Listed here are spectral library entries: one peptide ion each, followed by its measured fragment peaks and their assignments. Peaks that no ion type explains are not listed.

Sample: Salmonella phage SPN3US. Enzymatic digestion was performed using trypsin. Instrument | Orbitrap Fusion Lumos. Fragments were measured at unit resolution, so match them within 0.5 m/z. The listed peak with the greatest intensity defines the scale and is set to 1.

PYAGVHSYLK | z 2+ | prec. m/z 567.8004
129.12 [0.31] [y1-18]
136.08 [0.26] [imm. Y]
147.07 [0.38] [y1]
233.11 [1.00] [a2]
260.20 [0.13] [y2]
261.10 [0.43] [b2]
332.17 [0.14] [b3]
356.61 [0.13] [b7^2]
389.18 [0.11] [b4]
402.25 [0.06] [y7^2]
423.25 [0.06] [y3]
460.17 [0.08] [a5]
488.20 [0.08] [b5]
510.26 [0.21] [y4]
519.29 [0.14] [y9^2]
558.85 [0.27] [parent-18^2]
597.26 [0.11] [a6]
625.28 [0.06] [b6]
647.27 [0.26] [y5]
746.31 [0.07] [y6]
803.37 [0.30] [y7]
856.39 [0.07] [y8-18]
874.39 [0.83] [y8]
988.36 [0.09] [b9]
1037.43 [0.41] [y9]
Certainty: 0.99

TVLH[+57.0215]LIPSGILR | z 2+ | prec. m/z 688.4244
173.13 [0.42] [a2]
175.17 [0.74] [y1]
201.10 [0.50] [b2]
314.17 [0.36] [b3]
508.25 [0.53] [b4]
531.96 [0.55] [y9^2]
621.34 [0.33] [b5]
642.38 [1.00] [y6]
679.45 [0.34] [parent-18^2]
734.37 [0.44] [b6]
Certainty: 0.90

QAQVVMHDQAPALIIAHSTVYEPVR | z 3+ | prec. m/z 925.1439
110.13 [0.56] [imm. H]
136.16 [0.32] [imm. Y]
175.10 [0.68] [y1]
311.16 [0.68] [b3-17]
354.20 [0.23] [y3-17]
371.33 [0.56] [y3]
410.21 [0.73] [b4-17]
509.29 [0.41] [b5-17]
544.37 [0.57] [y9^2]
636.45 [0.25] [y11^2]
657.43 [0.29] [b6]
663.37 [0.28] [y5]
762.36 [0.23] [y6]
833.70 [0.34] [y15^2]
863.44 [0.71] [y7]
903.70 [1.00] [b17-18^2]
932.46 [0.33] [y8-18]
950.49 [0.90] [y8]
951.48 [0.50] [y8+i]
990.63 [0.36] [y18^2]
1059.39 [0.30] [y19^2]
1087.46 [0.73] [y9]
1088.40 [0.44] [y9+i]
1158.45 [0.52] [y10]
1159.50 [0.27] [y10+i]
1271.62 [0.32] [y11]
Certainty: 0.90